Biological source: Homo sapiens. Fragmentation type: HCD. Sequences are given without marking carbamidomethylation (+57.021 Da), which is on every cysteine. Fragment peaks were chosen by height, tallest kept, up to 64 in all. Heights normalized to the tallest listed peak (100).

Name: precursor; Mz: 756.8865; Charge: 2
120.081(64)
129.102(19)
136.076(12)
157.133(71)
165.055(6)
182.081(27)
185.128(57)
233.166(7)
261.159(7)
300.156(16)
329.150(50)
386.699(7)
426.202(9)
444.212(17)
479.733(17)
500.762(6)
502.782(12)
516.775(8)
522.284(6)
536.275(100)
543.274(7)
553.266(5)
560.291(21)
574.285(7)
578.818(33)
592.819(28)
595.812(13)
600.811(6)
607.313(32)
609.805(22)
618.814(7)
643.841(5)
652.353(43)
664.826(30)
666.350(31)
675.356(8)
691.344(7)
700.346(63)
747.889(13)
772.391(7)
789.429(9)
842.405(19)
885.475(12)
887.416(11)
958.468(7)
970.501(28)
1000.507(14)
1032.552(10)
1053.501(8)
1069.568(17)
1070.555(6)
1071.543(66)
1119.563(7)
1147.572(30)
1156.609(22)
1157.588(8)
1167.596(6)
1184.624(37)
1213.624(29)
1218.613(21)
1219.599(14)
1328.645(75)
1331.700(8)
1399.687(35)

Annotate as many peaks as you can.
y1 +Y 182.081
y2 +F 329.150
y6 842.405
y7 +K 970.501
y8 +V 1069.568
y9 +S 1156.609
y10 +G 1213.624
y10^2 607.313
y11 +D 1328.645
y11^2 664.826
y12 +A 1399.687
y12^2 700.346
b2 +IA 185.128
b3 +D 300.156
b5 +GS 444.212
b6 +V 543.274
b10 1071.543
b10^2 536.275
b11 +I 1184.624
b11^2 592.819
b12 +F 1331.700
b12^2 666.350
y12-H2O^2 691.344
b5-H2O 426.202
b11-NH3 1167.596
a2 157.133
precursor-H2O^2 747.889
int. IF-CO 233.166
int. IF 261.159
F immonium 120.081
Y immonium 136.076

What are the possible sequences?
IADGSVKREDIFY
Conf.: confident
Other candidates: n/a